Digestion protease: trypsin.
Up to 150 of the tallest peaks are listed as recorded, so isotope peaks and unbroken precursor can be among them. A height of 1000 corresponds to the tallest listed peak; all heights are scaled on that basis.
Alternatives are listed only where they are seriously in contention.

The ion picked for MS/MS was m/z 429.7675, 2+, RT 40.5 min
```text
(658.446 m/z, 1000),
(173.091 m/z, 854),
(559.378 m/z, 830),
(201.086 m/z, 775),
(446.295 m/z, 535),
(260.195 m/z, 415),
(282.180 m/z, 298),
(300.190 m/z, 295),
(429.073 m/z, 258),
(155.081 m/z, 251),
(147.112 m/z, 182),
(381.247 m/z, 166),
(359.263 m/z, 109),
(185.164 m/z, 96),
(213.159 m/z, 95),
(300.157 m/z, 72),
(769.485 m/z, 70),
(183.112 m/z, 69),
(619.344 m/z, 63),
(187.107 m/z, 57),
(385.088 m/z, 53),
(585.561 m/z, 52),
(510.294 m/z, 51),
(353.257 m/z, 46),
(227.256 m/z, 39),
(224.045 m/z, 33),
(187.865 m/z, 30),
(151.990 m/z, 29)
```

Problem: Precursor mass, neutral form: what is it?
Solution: Evaluating 2 × (m/z − 1.00728) gives 857.520 Da.

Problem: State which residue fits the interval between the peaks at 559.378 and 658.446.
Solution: The gap comes to 99.068. The residue that fits is valine (V), residue mass 99.068.

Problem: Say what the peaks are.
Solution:
* 147.112 = y1
* 173.091 = a2
* 185.164 = int. VL-28
* 187.107 = int. SV
* 201.086 = b2
* 213.159 = int. VL
* 260.195 = y2
* 282.180 = int. VLS-18
* 300.157 = b3
* 300.190 = int. VLS
* 359.263 = y3
* 446.295 = y4
* 559.378 = y5
* 658.446 = y6

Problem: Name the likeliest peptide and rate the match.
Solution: AEVLSVLK
Certainty: 0.99
Not ruled out: none found

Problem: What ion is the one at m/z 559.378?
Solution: What appears at m/z 559.378 is y5, namely the last 5 residues (LSVLK), charge 1+.

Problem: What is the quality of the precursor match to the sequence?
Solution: Theory gives m/z 429.7684; the error is then -2.1 ppm.